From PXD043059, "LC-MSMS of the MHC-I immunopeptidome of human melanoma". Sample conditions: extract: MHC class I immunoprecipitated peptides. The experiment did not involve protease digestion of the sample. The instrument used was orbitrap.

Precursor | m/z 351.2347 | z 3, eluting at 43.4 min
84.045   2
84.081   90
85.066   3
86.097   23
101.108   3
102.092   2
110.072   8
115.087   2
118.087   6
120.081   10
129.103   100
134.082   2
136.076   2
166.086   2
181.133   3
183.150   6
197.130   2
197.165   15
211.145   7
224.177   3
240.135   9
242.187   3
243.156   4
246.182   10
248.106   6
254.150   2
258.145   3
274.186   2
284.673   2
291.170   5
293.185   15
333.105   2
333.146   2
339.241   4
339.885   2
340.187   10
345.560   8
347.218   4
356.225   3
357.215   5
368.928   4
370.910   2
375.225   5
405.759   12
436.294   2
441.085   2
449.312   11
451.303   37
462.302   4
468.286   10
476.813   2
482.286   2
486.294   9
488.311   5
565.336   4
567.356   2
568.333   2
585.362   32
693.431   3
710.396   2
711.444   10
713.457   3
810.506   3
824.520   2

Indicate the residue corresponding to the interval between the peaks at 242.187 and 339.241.
Taking the difference yields 97.054, in agreement with proline (P), residue mass 97.053.

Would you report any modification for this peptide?
Nope.

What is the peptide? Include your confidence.
KLPKPLEKV
Reliability: secure
Close rivals: n/a

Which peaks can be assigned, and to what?
118.09 = y1; 246.18 = y2; 375.23 = y3; 488.31 = y4; 585.36 = y5; 293.19 = y5++; 713.46 = y6; 810.51 = y7; 405.76 = y7++; 462.30 = y8++; 242.19 = b2; 339.24 = b3; 357.22 = y3-H2O; 567.36 = y5-H2O; 568.33 = y5-NH3; 284.67 = y5-NH3++; 224.18 = b2-H2O; 274.19 = b5-NH3++; 101.11 = a1; 345.56 = parent-NH3+++; 340.19 = int(PLE); 436.29 = int(LPKP); 468.29 = int(KPLE); 565.34 = int(PKPLE); 693.43 = int(PKPLEK); 84.05 = immonium E-H2O; 84.08 = immonium K-NH3; 86.10 = immonium L/I

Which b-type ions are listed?
b2 and b3.

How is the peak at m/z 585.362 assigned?
The ion at m/z 585.362 is y5, corresponding to the last 5 residues (PLEKV), charge 1+.